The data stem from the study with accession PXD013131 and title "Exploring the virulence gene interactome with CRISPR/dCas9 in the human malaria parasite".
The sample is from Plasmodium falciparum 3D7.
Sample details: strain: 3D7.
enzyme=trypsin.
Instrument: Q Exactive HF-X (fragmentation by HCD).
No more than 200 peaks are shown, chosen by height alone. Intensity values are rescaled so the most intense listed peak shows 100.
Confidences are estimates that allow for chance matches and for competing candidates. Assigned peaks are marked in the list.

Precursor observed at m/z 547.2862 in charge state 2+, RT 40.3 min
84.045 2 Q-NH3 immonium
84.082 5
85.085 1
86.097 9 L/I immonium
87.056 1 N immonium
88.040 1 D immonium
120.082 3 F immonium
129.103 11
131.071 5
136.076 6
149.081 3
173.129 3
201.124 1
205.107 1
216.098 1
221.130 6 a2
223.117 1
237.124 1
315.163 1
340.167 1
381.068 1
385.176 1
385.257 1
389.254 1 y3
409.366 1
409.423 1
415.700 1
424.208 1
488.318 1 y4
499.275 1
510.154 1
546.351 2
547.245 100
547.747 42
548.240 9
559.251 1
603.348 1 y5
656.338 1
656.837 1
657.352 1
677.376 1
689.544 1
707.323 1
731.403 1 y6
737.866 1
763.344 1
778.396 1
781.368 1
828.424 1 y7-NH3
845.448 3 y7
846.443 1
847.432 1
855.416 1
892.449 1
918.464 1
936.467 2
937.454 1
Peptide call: TFNQDVTLR
Conf.: 99%
Formula: C47H76N14O16 | Calculated mass: 1092.5564 Da | Bonds covered: 5 of 8 | From protein: Uncharacterized protein (PF3D7_1466800, Q8IKG9) | Taxon: Plasmodium falciparum | Order taken from the database: T1-F2, T7-R9